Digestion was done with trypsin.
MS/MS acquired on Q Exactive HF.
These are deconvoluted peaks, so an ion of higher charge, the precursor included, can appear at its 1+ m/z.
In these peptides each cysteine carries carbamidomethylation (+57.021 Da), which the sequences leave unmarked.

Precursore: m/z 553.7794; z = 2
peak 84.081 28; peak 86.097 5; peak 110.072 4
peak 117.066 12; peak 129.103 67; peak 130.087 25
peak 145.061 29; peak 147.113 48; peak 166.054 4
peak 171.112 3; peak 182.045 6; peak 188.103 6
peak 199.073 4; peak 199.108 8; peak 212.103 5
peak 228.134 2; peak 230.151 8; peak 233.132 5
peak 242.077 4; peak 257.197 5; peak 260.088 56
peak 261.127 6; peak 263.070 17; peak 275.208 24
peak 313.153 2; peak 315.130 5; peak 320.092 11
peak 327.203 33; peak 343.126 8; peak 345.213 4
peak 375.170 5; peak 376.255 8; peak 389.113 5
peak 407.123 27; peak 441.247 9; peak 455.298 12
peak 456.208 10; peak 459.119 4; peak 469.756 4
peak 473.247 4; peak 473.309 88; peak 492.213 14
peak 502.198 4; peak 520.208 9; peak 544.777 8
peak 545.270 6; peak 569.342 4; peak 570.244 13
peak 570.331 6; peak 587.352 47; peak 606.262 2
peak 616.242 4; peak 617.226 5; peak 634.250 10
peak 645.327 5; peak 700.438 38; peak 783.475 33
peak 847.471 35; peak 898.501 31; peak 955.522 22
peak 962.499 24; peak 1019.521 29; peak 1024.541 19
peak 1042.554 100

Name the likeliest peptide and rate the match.
SGDM[+15.9949]LNPTKK
Assignment confidence: 0.99

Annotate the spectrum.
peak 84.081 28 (imm. K-NH3); peak 86.097 5 (imm. L/I); peak 110.072 4 (?)
peak 117.066 12 (a2); peak 129.103 67 (y1-H2O); peak 130.087 25 (y1-NH3)
peak 145.061 29 (b2); peak 147.113 48 (y1); peak 166.054 4 (?)
peak 171.112 3 (PT-CO internal); peak 182.045 6 (?); peak 188.103 6 (?)
peak 199.073 4 (?); peak 199.108 8 (PT internal); peak 212.103 5 (NP internal)
peak 228.134 2 (LN internal); peak 230.151 8 (TK internal); peak 233.132 5 (M[+15.9949]L-CO internal)
peak 242.077 4 (b3-H2O); peak 257.197 5 (y2-H2O); peak 260.088 56 (b3)
peak 261.127 6 (M[+15.9949]L internal); peak 263.070 17 (DM[+15.9949] internal); peak 275.208 24 (y2)
peak 313.153 2 (NPT internal); peak 315.130 5 (?); peak 320.092 11 (GDM[+15.9949] internal)
peak 327.203 33 (PTK internal); peak 343.126 8 (b4-CH4SO); peak 345.213 4 (?)
peak 375.170 5 (M[+15.9949]LN internal); peak 376.255 8 (y3); peak 389.113 5 (b4-H2O)
peak 407.123 27 (b4); peak 441.247 9 (NPTK internal); peak 455.298 12 (y4-H2O)
peak 456.208 10 (b5-CH4SO); peak 459.119 4 (?); peak 469.756 4 (?)
peak 473.247 4 (?); peak 473.309 88 (y4); peak 492.213 14 (a5)
peak 502.198 4 (b5-H2O); peak 520.208 9 (b5); peak 544.777 8 (parent-H2O 2+)
peak 545.270 6 (parent-NH3 2+); peak 569.342 4 (y5-H2O); peak 570.244 13 (?)
peak 570.331 6 (y5-NH3); peak 587.352 47 (y5); peak 606.262 2 (?)
peak 616.242 4 (b6-H2O); peak 617.226 5 (b6-NH3); peak 634.250 10 (b6)
peak 645.327 5 (?); peak 700.438 38 (y6); peak 783.475 33 (y7-CH4SO)
peak 847.471 35 (y7); peak 898.501 31 (y8-CH4SO); peak 955.522 22 (y9-CH4SO)
peak 962.499 24 (y8); peak 1019.521 29 (y9); peak 1024.541 19 (?)
peak 1042.554 100 (?)

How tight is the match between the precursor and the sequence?
That is an error of +0.4 ppm, since the calculated m/z is 553.7792.